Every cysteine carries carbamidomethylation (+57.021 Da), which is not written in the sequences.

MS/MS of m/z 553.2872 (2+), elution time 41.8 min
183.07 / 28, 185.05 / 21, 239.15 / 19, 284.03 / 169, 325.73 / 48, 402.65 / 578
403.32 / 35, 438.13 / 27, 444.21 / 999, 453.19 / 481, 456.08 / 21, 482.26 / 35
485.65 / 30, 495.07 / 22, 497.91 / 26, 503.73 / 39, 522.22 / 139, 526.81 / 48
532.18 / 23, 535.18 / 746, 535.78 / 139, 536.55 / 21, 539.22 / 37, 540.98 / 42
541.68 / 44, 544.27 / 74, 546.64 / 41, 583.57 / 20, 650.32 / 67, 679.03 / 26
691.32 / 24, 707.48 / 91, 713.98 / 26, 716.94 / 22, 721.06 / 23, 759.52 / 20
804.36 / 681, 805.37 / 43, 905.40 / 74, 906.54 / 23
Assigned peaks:
ion	m/z
y4	482.26
y6 +PA	650.32
y6(2+)	325.73
y7 +G	707.48
y8 +P	804.36
y8(2+)	402.65
y9 +T	905.40
y9(2+)	453.19
y10(2+) +T	503.73
y9-H2O(2+)	444.21
b2-H2O	183.07
b3-H2O	284.03
b5-H2O	438.13
b6-H2O	535.18
precursor-H2O(2+)	544.27
y8 13C	805.37
y9 13C	906.54
First choice: VTTPGPAYSGR, 0.99
Modified residues: none; Molecular formula: C48H76N14O16; Precursor error: +3.1 ppm; Matched intensity: 83%

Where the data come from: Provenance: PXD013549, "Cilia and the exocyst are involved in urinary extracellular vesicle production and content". organism=Canis lupus familiaris. Experimental condition: strain: MDCK; material: extracellular vesicles from conditioned medium; medium: MEM with 5% exosome-depleted FBS; extract: ultracentrifugation pellet, tryptic digest. Digestion was done with trypsin. Run on LTQ Orbitrap Elite. Fragment tolerance: 0.5 m/z.